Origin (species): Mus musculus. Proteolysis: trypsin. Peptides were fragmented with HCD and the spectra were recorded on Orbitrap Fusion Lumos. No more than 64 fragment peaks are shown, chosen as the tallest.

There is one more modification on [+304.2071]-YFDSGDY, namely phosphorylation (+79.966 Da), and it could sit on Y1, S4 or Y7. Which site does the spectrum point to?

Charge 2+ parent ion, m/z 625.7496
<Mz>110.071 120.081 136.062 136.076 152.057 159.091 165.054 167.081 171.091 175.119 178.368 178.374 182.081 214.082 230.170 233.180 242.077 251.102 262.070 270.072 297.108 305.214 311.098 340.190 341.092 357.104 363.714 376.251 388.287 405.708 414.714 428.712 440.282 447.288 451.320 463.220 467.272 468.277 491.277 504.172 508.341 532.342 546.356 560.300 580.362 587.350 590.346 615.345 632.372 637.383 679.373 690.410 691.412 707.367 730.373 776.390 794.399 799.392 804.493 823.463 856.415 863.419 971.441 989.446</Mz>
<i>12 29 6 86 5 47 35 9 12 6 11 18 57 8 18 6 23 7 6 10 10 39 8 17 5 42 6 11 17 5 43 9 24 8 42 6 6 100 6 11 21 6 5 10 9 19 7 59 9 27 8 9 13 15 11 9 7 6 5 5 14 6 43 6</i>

b_1 at 468.277, b_2 at 615.345 and b_3 at 730.373 will fit S4 but will not fit Y1. ion(s): y_1 at 182.081 and y_2 at 297.108 | fits: S4 | does not fit: Y7. The residue carrying it is S4: [+304.2071]-YFDS[+79.9663]GDY.

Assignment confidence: 0.99
Fragment matches:
b_1 468.277
imm Y 136.076
b_2 615.345
y_1 182.081
b_6-H3PO4 971.441
cleaved tag 305.214
imm F 120.081
a_1 440.282
a_2 587.350
b_5-H3PO4 856.415
b_3 730.373
y_2 297.108
b_4-H3PO4 799.392